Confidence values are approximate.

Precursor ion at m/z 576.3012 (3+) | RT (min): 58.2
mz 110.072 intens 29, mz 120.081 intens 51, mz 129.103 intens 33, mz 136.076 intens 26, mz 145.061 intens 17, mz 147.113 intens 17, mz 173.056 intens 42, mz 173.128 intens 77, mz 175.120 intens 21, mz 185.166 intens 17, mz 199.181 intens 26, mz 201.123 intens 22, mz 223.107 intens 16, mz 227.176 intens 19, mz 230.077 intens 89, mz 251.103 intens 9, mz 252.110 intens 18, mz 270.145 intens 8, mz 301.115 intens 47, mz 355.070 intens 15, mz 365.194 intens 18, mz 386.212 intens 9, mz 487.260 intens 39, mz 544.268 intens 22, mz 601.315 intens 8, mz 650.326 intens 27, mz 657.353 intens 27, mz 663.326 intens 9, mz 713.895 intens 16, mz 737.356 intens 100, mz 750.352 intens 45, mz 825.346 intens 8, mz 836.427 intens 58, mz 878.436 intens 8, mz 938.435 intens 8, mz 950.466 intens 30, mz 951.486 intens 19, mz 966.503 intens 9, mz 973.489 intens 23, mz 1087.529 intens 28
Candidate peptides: {"N[Deamidated]GGALIINHVSYTPNR": "secure, 98%"}
Neutral mass: 1725.882 Da
Residues the ladder does not order: N1-G2, P14-N15
Fragment matches:
110.072 → immonium H
136.076 → immonium Y
145.061 → a2
173.056 → b2
175.120 → y1
199.181 → internal LI-CO
223.107 → internal SY-CO
227.176 → internal LI
230.077 → b3
251.103 → internal SY
252.110 → internal NH
301.115 → b4
365.194 → internal INH
386.212 → y3
487.260 → y4
544.268 → y9 2+
650.326 → y5
657.353 → y11 2+
713.895 → y12 2+
737.356 → y6
836.427 → y7
973.489 → y8
1087.529 → y9

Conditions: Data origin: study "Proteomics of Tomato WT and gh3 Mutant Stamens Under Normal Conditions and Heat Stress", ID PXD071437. The sample was taken from Solanum lycopersicum. Proteolytic enzyme: trypsin. Source instrument: Q Exactive.